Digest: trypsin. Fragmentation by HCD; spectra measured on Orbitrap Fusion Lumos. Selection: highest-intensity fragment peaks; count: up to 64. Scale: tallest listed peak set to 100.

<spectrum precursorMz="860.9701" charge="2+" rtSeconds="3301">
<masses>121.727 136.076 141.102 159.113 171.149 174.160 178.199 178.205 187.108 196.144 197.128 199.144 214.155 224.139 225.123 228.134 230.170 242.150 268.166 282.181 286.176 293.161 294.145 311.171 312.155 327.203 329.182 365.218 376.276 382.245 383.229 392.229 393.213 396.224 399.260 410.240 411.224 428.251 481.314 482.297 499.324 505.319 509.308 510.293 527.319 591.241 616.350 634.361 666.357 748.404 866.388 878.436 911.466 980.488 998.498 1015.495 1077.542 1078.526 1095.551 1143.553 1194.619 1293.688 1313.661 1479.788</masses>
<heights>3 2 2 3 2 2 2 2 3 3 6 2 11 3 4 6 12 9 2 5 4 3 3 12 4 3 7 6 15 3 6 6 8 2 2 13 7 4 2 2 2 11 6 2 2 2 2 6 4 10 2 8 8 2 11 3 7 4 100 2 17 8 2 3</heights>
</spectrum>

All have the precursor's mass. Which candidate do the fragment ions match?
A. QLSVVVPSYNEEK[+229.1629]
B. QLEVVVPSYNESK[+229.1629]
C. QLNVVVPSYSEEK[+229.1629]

Answer: A
b and y ions with a match: 14 for A, 3 for B and 5 for C.

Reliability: 0.99
Peak labels: {"y1": 376.276, "y2": 505.319, "y3": 634.361, "y4": 748.404, "y5": 911.466, "y6": 998.498, "y7": 1095.551, "y8": 1194.619, "y9": 1293.688, "y11": 1479.788, "b2": 242.150, "b3": 329.182, "b4": 428.251, "b5": 527.319, "y3-18": 616.350, "y6-18": 980.488, "y7-18": 1077.542, "y7-17": 1078.526, "b2-18": 224.139, "b2-17": 225.123, "b3-18": 311.171, "b3-17": 312.155, "b4-18": 410.240, "b4-17": 411.224, "b5-18": 509.308, "b5-17": 510.293, "a2": 214.155, "a5": 499.324, "internal SV-28": 159.113, "internal VV-28": 171.149, "internal SV": 187.108, "internal VP": 197.128, "internal VV": 199.144, "internal SVV-18": 268.166, "internal SVV": 286.176, "internal VVPS": 383.229, "internal LSVV": 399.260, "internal PSYNE": 591.241, "imm(Y)": 136.076, "tag ion": 230.170}